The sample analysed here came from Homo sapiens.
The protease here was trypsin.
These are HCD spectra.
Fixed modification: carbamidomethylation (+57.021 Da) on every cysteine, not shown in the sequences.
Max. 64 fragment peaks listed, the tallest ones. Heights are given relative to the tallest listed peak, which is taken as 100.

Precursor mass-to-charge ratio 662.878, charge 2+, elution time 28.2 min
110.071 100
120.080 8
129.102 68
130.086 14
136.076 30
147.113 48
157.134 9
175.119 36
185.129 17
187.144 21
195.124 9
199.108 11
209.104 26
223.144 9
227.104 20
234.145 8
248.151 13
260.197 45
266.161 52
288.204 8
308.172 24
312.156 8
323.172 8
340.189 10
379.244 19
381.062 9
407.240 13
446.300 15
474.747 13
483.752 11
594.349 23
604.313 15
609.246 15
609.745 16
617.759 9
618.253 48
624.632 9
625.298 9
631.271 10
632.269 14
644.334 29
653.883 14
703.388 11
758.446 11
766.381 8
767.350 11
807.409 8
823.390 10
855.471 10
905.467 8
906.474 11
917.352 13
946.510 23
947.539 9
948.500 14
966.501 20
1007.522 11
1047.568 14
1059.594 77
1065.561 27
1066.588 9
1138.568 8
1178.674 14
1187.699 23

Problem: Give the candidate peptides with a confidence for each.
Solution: HKLEEELSVLK
Reliability: 0.99

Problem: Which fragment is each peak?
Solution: 110.07 [immonium H], 129.10 [y1-H2O], 130.09 [y1-NH3], 147.11 [y1], 248.15 [b2-H2O], 260.20 [y2], 266.16 [b2], 379.24 [b3], 446.30 [y4], 474.75 [b8-H2O++], 483.75 [b8++], 594.35 [y10++], 766.38 [b6], 946.51 [y8], 1059.59 [y9], 1065.56 [b9], 1187.70 [y10]

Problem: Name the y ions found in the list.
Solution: y1, y2, y4, y8, y9 and y10.